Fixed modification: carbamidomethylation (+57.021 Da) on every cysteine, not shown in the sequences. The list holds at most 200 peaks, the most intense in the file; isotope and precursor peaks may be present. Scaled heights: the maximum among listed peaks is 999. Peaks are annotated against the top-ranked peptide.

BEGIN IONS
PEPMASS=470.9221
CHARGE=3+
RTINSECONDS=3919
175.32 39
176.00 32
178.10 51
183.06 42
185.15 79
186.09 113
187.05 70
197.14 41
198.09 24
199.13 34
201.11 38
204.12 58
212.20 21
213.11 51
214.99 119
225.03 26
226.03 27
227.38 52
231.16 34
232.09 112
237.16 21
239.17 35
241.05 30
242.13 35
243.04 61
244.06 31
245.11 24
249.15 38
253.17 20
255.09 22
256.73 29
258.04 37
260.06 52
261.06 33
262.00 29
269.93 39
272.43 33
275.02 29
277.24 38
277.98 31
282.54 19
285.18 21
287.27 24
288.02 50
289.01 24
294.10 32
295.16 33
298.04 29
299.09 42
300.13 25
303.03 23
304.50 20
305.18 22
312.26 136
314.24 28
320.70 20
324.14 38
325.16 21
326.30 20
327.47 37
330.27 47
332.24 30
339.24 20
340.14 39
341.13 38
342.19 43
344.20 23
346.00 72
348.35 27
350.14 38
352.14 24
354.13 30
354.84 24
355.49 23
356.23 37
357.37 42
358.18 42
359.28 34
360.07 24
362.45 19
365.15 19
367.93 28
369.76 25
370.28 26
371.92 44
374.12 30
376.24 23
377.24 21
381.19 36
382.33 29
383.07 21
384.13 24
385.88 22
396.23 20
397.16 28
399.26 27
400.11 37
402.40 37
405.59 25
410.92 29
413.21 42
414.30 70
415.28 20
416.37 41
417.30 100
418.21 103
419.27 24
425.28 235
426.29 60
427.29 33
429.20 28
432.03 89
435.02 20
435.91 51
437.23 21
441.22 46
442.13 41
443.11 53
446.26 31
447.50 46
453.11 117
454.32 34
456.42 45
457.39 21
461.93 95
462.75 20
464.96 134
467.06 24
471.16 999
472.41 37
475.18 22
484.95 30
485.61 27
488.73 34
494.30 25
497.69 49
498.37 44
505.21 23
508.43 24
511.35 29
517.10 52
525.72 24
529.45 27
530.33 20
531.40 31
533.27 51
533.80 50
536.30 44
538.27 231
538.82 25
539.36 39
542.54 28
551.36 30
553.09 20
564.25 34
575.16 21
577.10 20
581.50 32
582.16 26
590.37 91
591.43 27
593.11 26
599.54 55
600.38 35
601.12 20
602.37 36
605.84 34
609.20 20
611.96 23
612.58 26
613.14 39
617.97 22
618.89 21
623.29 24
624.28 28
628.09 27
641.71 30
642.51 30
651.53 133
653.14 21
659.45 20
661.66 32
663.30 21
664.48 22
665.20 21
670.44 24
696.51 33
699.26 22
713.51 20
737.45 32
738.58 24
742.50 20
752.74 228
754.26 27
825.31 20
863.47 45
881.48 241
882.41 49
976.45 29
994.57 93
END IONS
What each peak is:
- 312.26: y2
- 425.28: y3
- 538.27: y4
- 651.53: y5
- 752.74: y6
- 881.48: y7
- 994.57: y8
- 590.37: y10(2+)
- 232.09: b2
- 417.30: b4
- 464.96: precursor-18(3+)
- 426.29: y3 M+1
- 882.41: y7 M+1
Proposed peptides:
#1 ACNALETLLIHR (prob. 99%)
PTMs: only the fixed ones
Calculated mass: 1409.7449 Da
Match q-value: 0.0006
From protein: Delta-1-pyrroline-5-carboxylate synthase (Aldh18a1, Q9Z110)
Protein positions: 611-622
Neutral mass: 1409.744 Da

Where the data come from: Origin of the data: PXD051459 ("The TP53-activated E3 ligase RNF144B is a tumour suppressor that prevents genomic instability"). Sample origin: Mus musculus. Sample conditions: material: oncogene-expressing (E1A, HRas G12V) mouse embryonic fibroblasts; genotype: control shRNA (Renilla); medium: DMEM with 10% FBS. Proteolytic enzyme: trypsin. Instrument used: Orbitrap Eclipse. Fragmentation used: HCD. Fragment tolerance: 0.5 m/z.